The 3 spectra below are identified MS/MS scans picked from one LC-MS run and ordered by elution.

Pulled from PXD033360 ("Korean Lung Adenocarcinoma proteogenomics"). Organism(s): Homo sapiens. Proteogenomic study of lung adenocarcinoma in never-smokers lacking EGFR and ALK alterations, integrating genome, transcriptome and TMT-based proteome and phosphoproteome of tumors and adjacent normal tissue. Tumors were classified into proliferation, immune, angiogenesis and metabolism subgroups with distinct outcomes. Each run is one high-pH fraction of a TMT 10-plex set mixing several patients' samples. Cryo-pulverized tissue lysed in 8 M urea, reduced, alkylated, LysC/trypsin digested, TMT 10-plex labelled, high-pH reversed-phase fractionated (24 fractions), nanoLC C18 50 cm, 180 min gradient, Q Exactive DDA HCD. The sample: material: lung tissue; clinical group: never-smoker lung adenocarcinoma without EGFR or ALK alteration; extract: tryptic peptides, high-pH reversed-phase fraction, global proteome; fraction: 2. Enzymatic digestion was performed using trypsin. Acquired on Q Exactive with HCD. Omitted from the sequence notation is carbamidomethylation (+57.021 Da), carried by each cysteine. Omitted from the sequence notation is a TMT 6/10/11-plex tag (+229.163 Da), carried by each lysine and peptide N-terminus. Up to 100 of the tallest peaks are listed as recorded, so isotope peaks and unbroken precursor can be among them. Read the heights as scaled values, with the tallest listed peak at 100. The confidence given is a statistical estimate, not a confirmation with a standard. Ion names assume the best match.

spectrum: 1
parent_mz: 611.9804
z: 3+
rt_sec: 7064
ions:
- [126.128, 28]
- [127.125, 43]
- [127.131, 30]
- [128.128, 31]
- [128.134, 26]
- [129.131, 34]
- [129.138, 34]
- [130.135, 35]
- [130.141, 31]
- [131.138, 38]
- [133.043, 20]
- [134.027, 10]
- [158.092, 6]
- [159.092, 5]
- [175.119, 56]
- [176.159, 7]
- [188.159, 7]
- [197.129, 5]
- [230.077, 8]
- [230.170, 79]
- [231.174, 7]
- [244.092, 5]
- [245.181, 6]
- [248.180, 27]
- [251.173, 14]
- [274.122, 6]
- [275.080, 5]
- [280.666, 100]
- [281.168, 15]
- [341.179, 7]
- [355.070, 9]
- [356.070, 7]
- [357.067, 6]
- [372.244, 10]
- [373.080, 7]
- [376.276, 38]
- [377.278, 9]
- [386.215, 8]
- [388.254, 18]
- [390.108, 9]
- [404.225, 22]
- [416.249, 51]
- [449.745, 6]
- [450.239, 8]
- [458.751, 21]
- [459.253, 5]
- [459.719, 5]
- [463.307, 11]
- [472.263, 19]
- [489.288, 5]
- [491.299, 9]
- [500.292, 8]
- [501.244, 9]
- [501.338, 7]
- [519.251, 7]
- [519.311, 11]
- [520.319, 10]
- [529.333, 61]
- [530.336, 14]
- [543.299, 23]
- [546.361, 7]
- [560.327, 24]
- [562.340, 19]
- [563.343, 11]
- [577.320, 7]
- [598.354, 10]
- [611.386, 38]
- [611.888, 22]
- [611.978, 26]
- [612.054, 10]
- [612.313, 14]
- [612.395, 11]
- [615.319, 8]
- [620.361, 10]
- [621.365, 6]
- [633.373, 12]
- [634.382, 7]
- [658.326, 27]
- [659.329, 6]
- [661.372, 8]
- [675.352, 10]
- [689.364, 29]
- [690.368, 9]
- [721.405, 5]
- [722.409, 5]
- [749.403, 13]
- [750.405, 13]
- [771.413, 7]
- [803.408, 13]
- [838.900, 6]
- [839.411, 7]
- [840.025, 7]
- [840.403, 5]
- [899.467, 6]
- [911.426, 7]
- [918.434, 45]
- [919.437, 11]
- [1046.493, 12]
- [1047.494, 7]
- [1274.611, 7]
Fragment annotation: 126.13 is tag reporter; 127.13 is tag reporter; 127.13 is tag reporter; 128.13 is tag reporter; 128.13 is tag reporter; 129.13 is tag reporter; 129.14 is tag reporter; 130.14 is tag reporter; 130.14 is tag reporter; 131.14 is tag reporter; 133.04 is immonium C(cam); 158.09 is y1-NH3; 159.09 is immonium W; 175.12 is y1; 230.08 is int(ND); 230.17 is intact tag; 231.17 is intact tag isotope; 244.09 is int(DQ); 274.12 is int(LC); 275.08 is int(CN); 280.67 is y5++; 281.17 is y5++ isotope; 386.22 is int(AGTR); 388.25 is a1; 390.11 is int(CND); 416.25 is b1; 449.75 is y8-H2O++; 450.24 is y8-NH3++; 458.75 is y8++; 459.25 is y8++ isotope; 472.26 is y4-NH3; 489.29 is y4; 501.34 is a2; 529.33 is b2; 530.34 is b2 isotope; 543.30 is y5-NH3; 560.33 is y5; 611.98 is parent+++; 612.31 is parent+++ isotope; 658.33 is y6-NH3; 659.33 is y6-NH3 isotope; 661.37 is a3; 675.35 is y6; 689.36 is b3; 690.37 is b3 isotope; 771.41 is y7-NH3; 803.41 is b4; 899.47 is y8-NH3; 918.43 is b5; 919.44 is b5 isotope; 1046.49 is b6; 1047.49 is b6 isotope; 1274.61 is b8
Potential peptides:
1) WLCNDQIDAGTRR	99%
Molecular formula: C74[13C]4H125N24[15N]O24S
Monoisotopic mass: 1832.9155 Da
Matched intensity: 69%
Bond coverage: 10 of 12
Observed mass: 1832.919 Da

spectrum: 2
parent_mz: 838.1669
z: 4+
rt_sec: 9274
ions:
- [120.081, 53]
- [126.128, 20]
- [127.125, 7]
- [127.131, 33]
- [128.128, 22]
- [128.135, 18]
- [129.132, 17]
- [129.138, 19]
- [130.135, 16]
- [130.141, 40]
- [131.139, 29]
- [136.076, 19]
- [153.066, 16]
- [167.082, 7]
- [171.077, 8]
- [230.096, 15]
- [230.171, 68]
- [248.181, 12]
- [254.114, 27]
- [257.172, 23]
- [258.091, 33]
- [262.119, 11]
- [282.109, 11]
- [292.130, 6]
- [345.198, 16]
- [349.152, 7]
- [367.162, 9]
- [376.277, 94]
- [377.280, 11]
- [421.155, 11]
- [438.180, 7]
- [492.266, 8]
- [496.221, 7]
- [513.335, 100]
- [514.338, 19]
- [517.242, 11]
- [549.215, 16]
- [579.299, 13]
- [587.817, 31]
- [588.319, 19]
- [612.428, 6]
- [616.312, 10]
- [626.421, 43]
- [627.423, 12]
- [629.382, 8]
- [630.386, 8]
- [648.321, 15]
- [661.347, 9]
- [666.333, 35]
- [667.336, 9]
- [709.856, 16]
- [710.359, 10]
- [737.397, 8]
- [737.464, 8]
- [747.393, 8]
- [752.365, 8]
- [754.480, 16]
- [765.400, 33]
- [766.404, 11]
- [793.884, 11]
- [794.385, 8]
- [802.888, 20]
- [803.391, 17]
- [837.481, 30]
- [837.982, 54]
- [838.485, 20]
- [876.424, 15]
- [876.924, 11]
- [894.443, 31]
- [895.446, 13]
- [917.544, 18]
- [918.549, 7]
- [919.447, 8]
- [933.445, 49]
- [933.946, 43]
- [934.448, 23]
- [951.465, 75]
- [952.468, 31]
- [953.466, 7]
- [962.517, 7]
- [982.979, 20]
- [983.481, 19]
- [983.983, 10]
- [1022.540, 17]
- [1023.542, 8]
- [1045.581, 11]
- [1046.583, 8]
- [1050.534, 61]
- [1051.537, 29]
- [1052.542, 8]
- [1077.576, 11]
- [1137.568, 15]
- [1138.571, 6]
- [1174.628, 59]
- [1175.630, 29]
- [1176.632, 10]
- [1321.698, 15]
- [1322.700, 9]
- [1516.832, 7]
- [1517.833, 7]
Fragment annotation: 120.08 is immonium F; 126.13 is tag reporter; 127.13 is tag reporter; 127.13 is tag reporter; 128.13 is tag reporter; 128.14 is tag reporter; 129.13 is tag reporter; 129.14 is tag reporter; 130.14 is tag reporter; 130.14 is tag reporter; 131.14 is tag reporter; 136.08 is immonium Y; 230.10 is int(PC-CO); 230.17 is intact tag; 257.17 is y2++; 258.09 is int(PC); 262.12 is int(FN); 292.13 is int(YQ); 345.20 is b1; 376.28 is y1; 377.28 is y1 isotope; 421.16 is int(PCY); 492.27 is b2; 513.34 is y2; 514.34 is y2 isotope; 517.24 is int(PGTFN); 549.22 is int(PCYQ); 579.30 is b3; 587.82 is y7++; 588.32 is y7++ isotope; 616.31 is int(PGTFNV); 626.42 is y3; 627.42 is y3 isotope; 648.32 is b4-H2O; 661.35 is y8++; 666.33 is b4; 667.34 is b4 isotope; 747.39 is b5-H2O; 754.48 is y4; 765.40 is b5; 766.40 is b5 isotope; 894.44 is b6; 895.45 is b6 isotope; 917.54 is y5; 918.55 is y5 isotope; 951.47 is b7; 952.47 is b7 isotope; 953.47 is b7 2nd isotope; 1022.54 is a8; 1023.54 is a8 isotope; 1050.53 is b8; 1051.54 is b8 isotope; 1052.54 is b8 2nd isotope; 1077.58 is y6; 1137.57 is b9; 1138.57 is b9 isotope; 1174.63 is y7; 1175.63 is y7 isotope; 1176.63 is y7 2nd isotope; 1321.70 is y8; 1322.70 is y8 isotope
Potential peptides:
1) DFSSVEGVSM(+15.99)EPGTFNVFPCYQLHK	90%
Molecular formula: C145[13C]8H227N33[15N]2O45S2
Monoisotopic mass: 3348.6201 Da
Matched intensity: 72%
Bond coverage: 17 of 24
Observed mass: 3348.638 Da

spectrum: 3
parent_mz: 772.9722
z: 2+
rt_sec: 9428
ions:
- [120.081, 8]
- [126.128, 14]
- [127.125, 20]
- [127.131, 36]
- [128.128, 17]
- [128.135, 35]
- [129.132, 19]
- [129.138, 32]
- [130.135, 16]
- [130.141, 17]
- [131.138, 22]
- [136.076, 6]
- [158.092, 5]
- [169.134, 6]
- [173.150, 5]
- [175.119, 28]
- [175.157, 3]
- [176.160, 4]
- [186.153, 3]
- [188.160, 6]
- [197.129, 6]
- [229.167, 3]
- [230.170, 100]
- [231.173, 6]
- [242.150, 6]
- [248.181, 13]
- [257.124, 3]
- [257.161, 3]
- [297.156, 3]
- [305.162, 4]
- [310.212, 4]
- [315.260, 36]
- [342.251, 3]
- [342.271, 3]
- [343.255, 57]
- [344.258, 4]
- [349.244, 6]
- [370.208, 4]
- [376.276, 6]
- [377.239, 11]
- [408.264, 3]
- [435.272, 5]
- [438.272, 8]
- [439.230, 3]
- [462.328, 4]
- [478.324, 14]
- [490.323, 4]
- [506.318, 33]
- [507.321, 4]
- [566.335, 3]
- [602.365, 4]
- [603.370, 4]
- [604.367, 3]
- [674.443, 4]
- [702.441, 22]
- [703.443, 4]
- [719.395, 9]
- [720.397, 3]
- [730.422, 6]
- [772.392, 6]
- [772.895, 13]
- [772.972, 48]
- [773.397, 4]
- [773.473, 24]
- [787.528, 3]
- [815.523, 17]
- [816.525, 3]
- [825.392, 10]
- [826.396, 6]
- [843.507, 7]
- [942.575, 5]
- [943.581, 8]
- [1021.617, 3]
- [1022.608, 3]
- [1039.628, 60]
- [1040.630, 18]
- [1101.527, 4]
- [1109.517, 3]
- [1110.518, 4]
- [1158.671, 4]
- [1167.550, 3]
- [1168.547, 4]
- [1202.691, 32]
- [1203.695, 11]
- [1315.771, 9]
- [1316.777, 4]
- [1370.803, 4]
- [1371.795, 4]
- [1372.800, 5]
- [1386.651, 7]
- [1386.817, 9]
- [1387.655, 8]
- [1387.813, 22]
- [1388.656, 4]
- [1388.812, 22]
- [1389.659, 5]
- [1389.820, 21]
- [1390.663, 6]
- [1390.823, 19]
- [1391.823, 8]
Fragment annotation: 126.13 is tag reporter; 127.13 is tag reporter; 127.13 is tag reporter; 128.13 is tag reporter; 128.14 is tag reporter; 129.13 is tag reporter; 129.14 is tag reporter; 130.14 is tag reporter; 130.14 is tag reporter; 131.14 is tag reporter; 136.08 is immonium Y; 158.09 is y1-NH3; 169.13 is int(PV-CO); 175.12 is y1; 197.13 is int(PV); 230.17 is intact tag; 231.17 is intact tag isotope; 242.15 is int(LQ); 257.12 is int(QQ); 257.16 is y2-NH3; 310.21 is int(PVL); 315.26 is a1; 343.26 is b1; 344.26 is b1 isotope; 370.21 is int(LQQ); 438.27 is int(PVLQ); 478.32 is a2; 506.32 is b2; 507.32 is b2 isotope; 602.37 is y5; 674.44 is a4; 702.44 is b4; 703.44 is b4 isotope; 730.42 is y6; 772.97 is parent++; 773.47 is parent++ isotope; 787.53 is a5; 815.52 is b5; 816.53 is b5 isotope; 843.51 is y7; 942.58 is y8; 943.58 is b6; 1021.62 is y9-H2O; 1022.61 is y9-NH3; 1039.63 is y9; 1040.63 is y9 isotope; 1158.67 is b8; 1202.69 is y10; 1203.70 is y10 isotope
Potential peptides:
1) LYPVLQQSLVR	99%
Molecular formula: C69[13C]4H122N17[15N]O18
Monoisotopic mass: 1543.9289 Da
Matched intensity: 72%
Bond coverage: 8 of 10
Observed mass: 1543.930 Da
Probable co-eluting peptide: FINDCTELFR (2+), giving 435.27 is y3; 490.32 is b2; 604.37 is b3; 719.40 is b4; 825.39 is y6; 1109.52 is b7; 1167.55 is y9